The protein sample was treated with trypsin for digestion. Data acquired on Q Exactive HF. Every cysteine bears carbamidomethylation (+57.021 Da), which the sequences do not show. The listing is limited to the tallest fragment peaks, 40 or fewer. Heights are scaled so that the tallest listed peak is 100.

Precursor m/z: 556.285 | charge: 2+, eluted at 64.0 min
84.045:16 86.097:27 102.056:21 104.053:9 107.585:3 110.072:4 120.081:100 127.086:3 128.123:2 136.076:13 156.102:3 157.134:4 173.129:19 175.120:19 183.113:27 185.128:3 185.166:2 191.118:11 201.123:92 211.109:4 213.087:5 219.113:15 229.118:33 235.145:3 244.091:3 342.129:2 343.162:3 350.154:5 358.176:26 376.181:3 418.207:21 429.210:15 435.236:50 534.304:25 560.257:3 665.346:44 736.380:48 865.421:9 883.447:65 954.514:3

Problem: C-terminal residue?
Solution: R (arginine).

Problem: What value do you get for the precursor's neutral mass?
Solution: By the relation M = (m/z − 1.00728) × 2, M is 1110.555 Da.

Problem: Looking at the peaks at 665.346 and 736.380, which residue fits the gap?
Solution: With a residue mass of 71.037, alanine (A) matches the gap of 71.034.

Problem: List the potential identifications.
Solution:
#1 EVFAMVPYR (99%)

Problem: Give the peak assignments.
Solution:
m/z 120.081: imm(F)
m/z 201.123: a2
m/z 883.447: y7
m/z 435.236: y3
m/z 736.380: y6
m/z 665.346: y5
m/z 229.118: b2
m/z 358.176: b3-H2O
m/z 534.304: y4
m/z 102.056: a1
m/z 418.207: y3-NH3
m/z 175.120: y1
m/z 84.045: imm(E-H2O)
m/z 219.113: FA internal
m/z 429.210: b4-H2O
m/z 136.076: imm(Y)
m/z 191.118: FA-CO internal
m/z 104.053: imm(M)
m/z 350.154: FAM internal
m/z 211.109: b2-H2O
m/z 376.181: b3
m/z 560.257: b5-H2O

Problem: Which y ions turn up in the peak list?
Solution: y1, y3, y4, y5, y6 and y7.